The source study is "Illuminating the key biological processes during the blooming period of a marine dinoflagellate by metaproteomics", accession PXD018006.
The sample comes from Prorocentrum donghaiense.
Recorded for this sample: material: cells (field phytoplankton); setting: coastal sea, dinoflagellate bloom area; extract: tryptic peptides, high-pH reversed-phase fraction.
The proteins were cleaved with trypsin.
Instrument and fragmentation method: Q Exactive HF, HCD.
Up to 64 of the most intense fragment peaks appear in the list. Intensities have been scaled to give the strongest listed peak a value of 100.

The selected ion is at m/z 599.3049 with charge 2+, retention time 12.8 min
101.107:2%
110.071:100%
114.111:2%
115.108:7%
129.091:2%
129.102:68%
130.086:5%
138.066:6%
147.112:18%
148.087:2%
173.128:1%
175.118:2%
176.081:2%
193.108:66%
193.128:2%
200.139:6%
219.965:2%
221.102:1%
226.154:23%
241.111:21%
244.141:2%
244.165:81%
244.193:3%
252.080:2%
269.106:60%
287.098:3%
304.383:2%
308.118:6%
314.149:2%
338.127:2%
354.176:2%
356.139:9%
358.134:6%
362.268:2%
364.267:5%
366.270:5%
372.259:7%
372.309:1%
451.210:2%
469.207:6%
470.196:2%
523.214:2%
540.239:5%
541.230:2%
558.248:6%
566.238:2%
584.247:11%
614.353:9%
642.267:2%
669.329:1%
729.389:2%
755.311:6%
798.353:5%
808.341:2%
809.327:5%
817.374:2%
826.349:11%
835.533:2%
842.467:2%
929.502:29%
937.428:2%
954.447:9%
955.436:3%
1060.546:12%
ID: HMSIDGNAKPK
Confidence in the match: 99%
Mods: none
Monoisotopic mass: 1196.5972 Da
Error: -1.6 ppm
Intensity explained: 77%
Bond coverage: 9 of 10
Measured neutral mass: 1196.595 Da
Cleavage: one end was not made by the enzyme
What each peak is: 110.071 imm H, 244.165 y2, 129.102 y1-H2O, 269.106 b2, 929.502 y9, 226.154 y2-H2O, 241.111 a2, 147.112 y1, 1060.546 y10, 826.349 b8, 584.247 b5, 954.447 b9, 356.139 b3, 614.353 y6, 372.259 y3, 469.207 b9-NH3(2+), 358.134 DGNA internal, 200.139 AK internal, 755.311 b7, 130.086 y1-NH3, 798.353 a8, 809.327 b8-NH3, 287.098 DGN internal, 566.238 b5-H2O, 338.127 b3-H2O, 842.467 y8, 729.389 y7, 808.341 b8-H2O, 101.107 imm K, 451.210 b4-H2O